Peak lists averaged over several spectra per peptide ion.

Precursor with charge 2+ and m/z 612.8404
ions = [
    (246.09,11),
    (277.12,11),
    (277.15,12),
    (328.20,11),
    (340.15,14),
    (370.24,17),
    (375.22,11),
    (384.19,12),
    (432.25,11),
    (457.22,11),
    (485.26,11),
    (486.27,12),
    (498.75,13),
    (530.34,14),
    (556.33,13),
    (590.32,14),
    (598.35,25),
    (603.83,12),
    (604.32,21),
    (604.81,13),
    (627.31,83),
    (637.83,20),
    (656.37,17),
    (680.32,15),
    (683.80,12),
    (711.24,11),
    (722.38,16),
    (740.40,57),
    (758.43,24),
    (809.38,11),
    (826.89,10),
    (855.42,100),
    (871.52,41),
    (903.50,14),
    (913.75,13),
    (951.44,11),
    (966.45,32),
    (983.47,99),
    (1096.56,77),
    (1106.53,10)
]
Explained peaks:
627.31  y5
740.40  y6 +L
855.42  y7 +D
983.47  y8 +Q
1096.56  y9 +L
370.24  b3 +KLQ
485.26  b4 +D
598.35  b5 +L
903.50  b8 +GFT
722.38  y6-H2O
966.45  y8-NH3
603.83  precursor-H2O 2+
604.32  precursor-NH3 2+
Candidate peptides:
* KLQDLGFTFR, probability 0.99
Mods: none; Formula: C57H89N15O15; Calculated monoisotopic mass: 1223.6663 Da; Organism: Zea mays; Residues the ladder does not order: G6-T8, F9-R10

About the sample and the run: The material is from Zea mays. Fragmented by CID.